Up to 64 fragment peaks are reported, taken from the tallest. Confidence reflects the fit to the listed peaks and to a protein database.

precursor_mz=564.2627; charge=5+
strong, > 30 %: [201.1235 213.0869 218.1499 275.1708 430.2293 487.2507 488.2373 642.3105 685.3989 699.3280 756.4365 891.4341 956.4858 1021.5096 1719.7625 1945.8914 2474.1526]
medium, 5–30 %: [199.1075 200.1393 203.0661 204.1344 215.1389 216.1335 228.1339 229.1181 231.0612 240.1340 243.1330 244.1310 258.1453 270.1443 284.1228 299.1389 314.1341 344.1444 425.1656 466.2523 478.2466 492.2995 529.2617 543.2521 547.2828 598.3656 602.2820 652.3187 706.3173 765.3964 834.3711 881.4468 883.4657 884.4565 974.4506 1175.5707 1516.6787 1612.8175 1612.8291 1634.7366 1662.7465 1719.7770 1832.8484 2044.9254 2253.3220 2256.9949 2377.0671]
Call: IDDPTDSKPEDWDKPEHIPD[Carbamidomethyl]PDAK (doubtful, 15%) / IDDPTDSKPEDWDKPEHIPDPD[Carbamidomethyl]AK (doubtful, 10%) / IDDPTDSKPEDWDKPEH[Carbamidomethyl]IPDPDAK (doubtful, 10%) / something unlisted (leaning, 65%)
Positional isomers that this scan does not fully resolve.
Assignments (top candidate): 200.14 y2-H2O | 201.12 a2 | 218.15 y2 | 229.12 b2 | 284.12 int(PDA) | 314.13 int(DPT) | 344.14 b3 | 430.23 y4 | 529.26 int(PTDSK) | 602.28 y5 | 699.33 y6 | 1175.57 y10 | 1719.78 y14 | 1945.89 y16 | 2377.07 y20 | 2474.15 y21

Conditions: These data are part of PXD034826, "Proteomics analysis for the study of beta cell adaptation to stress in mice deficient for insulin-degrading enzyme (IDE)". Species of origin: Mus musculus. Sample conditions: strain: NOD; material: pancreatic islets. Proteins were digested with trypsin. MS instrument: timsTOF. The software merged each recognised isotope cluster into one peak at charge 1.